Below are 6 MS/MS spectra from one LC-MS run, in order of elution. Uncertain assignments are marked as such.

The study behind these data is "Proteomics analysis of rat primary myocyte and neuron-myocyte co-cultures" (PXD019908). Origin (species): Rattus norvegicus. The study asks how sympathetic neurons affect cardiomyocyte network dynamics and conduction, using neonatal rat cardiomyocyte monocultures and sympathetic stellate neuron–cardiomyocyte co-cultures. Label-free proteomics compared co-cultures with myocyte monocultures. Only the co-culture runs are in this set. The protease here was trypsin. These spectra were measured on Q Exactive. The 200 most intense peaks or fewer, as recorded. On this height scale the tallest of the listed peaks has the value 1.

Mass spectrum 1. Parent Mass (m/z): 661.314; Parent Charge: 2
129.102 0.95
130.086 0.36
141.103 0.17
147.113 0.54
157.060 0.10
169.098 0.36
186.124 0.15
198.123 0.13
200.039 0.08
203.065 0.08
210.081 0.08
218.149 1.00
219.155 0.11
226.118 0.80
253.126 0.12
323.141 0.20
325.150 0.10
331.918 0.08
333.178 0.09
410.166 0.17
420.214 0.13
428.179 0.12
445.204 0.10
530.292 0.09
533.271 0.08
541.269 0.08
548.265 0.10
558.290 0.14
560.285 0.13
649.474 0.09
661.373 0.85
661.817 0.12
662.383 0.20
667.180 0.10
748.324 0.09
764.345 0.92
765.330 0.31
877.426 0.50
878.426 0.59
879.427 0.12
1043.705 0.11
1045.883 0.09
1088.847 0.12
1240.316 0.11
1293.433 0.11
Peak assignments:
y_2	218.149
y_1-H2O	129.102
y_7	764.345
y_1	147.113
y_8	877.426
y_1-NH3	130.086
b_5	558.290
y_4	420.214
y_10^2+	560.285
b_4-NH3	428.179
y_2 isotope	219.155
b_4	445.204
y_5	548.265
y_3	333.178
a_5	530.292
b_5-NH3	541.269
b_2	203.065
Candidates:
1. SDGK[+57.0215]ISEQSDAK 75%

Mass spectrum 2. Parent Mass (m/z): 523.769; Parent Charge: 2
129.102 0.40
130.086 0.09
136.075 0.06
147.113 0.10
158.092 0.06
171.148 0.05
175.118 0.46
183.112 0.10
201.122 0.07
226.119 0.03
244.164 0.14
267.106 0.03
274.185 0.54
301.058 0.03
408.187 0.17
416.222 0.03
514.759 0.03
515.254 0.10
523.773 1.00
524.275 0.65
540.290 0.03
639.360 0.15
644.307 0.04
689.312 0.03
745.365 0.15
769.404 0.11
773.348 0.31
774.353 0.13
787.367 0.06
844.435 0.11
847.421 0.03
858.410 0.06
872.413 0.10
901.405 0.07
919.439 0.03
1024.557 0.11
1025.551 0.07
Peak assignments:
y_2	274.185
y_1	175.118
b_7	773.348
b_4	408.187
y_5	639.360
b_7 isotope	774.353
precursor-NH3^2+	515.254
b_8	872.413
b_2-NH3	183.112
y_8-NH3	901.405
y_1-NH3	158.092
b_6	644.307
precursor-H2O^2+	514.759
int HE	267.106
y_4	540.290
Candidates:
1. KAADVHEVR with a sodium ion in place of a proton (+21.982 Da); the site is not settled 90%

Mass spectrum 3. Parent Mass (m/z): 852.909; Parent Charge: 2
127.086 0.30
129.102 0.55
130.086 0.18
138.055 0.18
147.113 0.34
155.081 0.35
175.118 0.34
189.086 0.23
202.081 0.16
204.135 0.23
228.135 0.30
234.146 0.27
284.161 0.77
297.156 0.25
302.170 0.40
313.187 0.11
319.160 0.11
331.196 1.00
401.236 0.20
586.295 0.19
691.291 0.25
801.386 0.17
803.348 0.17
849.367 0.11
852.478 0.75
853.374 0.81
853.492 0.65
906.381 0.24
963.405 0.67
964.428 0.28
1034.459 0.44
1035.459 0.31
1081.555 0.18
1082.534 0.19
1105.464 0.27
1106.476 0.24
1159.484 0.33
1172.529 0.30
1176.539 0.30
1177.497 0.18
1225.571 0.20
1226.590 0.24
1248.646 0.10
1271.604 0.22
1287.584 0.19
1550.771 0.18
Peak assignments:
b_3-H2O	284.161
y_12	963.405
y_1-H2O	129.102
y_13	1034.459
b_3	302.170
y_1	147.113
y_15-NH3	1159.484
y_13 isotope	1035.459
int VQ	228.135
y_15	1176.539
y_14	1105.464
y_8	691.291
y_14 isotope	1106.476
y_11	906.381
y_2	204.135
b_2	189.086
b_4	401.236
y_1-NH3	130.086
int SN	202.081
y_10	849.367
y_3	319.160
Candidates:
1. TSIVQAAAGGGTGGGSNN[+0.9840]GK 98%

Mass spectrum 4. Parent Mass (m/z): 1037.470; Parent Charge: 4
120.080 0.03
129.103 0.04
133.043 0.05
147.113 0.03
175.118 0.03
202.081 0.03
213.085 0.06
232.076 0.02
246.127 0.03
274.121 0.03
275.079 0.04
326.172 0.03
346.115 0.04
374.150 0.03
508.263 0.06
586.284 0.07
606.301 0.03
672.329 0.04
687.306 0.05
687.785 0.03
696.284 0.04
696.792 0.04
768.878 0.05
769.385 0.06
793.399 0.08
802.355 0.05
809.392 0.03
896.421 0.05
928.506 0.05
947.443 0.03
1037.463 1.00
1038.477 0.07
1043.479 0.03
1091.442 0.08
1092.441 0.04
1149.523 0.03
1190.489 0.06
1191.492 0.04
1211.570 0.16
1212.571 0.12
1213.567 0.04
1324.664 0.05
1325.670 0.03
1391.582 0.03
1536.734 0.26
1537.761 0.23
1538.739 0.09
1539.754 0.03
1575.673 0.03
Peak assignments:
y_14	1536.734
y_11	1211.570
y_11 isotope	1212.571
b_9	1091.442
b_5	586.284
b_10	1190.489
y_14^2+ isotope	769.385
int PD	213.085
y_14^2+	768.878
y_8	896.421
immonium C(cam)	133.043
b_7	802.355
y_12	1324.664
b_12^2+ isotope	696.792
y_6	672.329
b_12^2+	696.284
y_1-H2O	129.103
b_10 isotope	1191.492
y_11 2nd isotope	1213.567
b_9 isotope	1092.441
y_12 isotope	1325.670
y_7	809.392
y_11^2+	606.301
b_14	1575.673
int PDL	326.172
y_9	1043.479
y_17-NH3^2+	947.443
y_1	147.113
b_12-NH3^2+	687.785
int C[+57.0215]L-CO	246.127
int C[+57.0215]L	274.121
immonium F	120.080
b_12	1391.582
y_21^2+	1149.523
int NS	202.081
int AC[+57.0215]	232.076
Candidates:
1. KDQDVTDC[+57.0215]EVNSLAC[+57.0215]LSQTAN[+0.9840]C[+57.0215]VPDLPAFSHGGFTYK at M+1 50%
2. KDQDVTDC[+57.0215]EVNSLAC[+57.0215]LSQTANC[+57.0215]VPDLPAFSHGGFTYK at M+2 25%
3. KDQDVTDC[+57.0215]EVNSLAC[+57.0215]LSQ[+0.9840]TANC[+57.0215]VPDLPAFSHGGFTYK at M+1 10%

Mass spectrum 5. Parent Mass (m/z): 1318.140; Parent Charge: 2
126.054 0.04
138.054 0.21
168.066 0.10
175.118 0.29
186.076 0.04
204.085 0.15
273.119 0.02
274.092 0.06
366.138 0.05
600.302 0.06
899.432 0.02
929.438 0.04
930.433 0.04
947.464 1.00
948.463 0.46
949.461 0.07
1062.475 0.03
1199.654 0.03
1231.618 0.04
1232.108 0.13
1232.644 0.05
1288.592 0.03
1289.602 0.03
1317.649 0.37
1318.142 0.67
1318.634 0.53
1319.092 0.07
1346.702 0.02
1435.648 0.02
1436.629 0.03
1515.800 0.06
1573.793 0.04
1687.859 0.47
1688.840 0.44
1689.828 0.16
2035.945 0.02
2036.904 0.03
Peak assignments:
y_8	947.464
precursor^2+ isotope	1318.142
precursor^2+ 2nd isotope	1318.634
b_15	1687.859
y_8 isotope	948.463
precursor^2+	1317.649
y_1	175.118
y_8 2nd isotope	949.461
b_6	600.302
y_8-H2O	929.438
y_21^2+	1231.618
y_8-H2O isotope	930.433
y_11 isotope	1289.602
b_11	1199.654
y_11	1288.592
y_9	1062.475
b_12	1346.702
y_2-NH3	273.119
y_12	1435.648
Candidates:
1. GDTVARPLFLEFPEDPSTWSVDR at M+1 90%

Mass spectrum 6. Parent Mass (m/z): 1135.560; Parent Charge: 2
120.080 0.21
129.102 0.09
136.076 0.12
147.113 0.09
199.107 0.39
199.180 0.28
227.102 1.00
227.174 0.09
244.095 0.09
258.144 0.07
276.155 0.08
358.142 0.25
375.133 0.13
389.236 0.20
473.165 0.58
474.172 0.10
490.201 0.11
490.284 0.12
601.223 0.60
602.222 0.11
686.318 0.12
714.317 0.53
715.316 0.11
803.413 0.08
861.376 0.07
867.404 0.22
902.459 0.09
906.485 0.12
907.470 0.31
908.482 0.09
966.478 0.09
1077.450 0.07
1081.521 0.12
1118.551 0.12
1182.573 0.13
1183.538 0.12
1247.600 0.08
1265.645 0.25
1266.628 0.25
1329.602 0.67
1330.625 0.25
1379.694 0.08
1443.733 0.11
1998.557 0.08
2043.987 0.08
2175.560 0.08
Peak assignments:
y_11	1329.602
int PEMDQ	601.223
int PEMD	473.165
a_2	199.180
int PEM	358.142
y_7	867.404
immonium F	120.080
y_3	389.236
y_10	1182.573
int MDQ	375.133
y_10-CH4SO	1118.551
y_4	490.284
y_9	1081.521
int PEMDQ isotope	602.222
int PEMD isotope	474.172
b_2	227.174
y_8	966.478
y_1	147.113
y_1-H2O	129.102
y_7-CH4SO	803.413
y_2	276.155
y_2-H2O	258.144
Candidates:
1. LIPEMDQIFTDVEM[+15.9949]TTLEK at M+1 98%